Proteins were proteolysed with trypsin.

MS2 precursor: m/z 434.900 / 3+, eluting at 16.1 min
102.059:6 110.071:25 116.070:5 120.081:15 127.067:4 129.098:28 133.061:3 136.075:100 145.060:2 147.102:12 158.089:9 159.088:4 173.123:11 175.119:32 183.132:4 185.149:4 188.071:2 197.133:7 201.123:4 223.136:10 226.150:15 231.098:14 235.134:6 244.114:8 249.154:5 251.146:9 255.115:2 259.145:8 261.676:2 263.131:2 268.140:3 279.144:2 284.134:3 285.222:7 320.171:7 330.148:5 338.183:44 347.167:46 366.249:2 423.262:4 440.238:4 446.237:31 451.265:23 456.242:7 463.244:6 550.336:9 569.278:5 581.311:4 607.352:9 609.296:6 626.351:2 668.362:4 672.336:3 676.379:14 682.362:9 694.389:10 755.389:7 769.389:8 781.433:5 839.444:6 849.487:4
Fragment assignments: 175.119 = y1, 347.167 = y3, 446.237 = y4, 609.296 = y5, 201.123 = b2, 338.183 = b3, 451.265 = b4, 550.336 = b5, 607.352 = b6, 694.389 = b7, 158.089 = y1-NH3, 320.171 = b3-H2O, 676.379 = b7-H2O, 839.444 = b8-H2O, 145.060 = internal GS, 110.071 = imm(H), 136.075 = imm(Y)
Plausible peptides:
1) SIHIVGSYVGN[Deamidated]R | very strong, 98%
Modifications: deamidation on N11 | Formula: C57H91N17O18 | Calculated mass: 1301.6728 Da | Matched intensity: 57%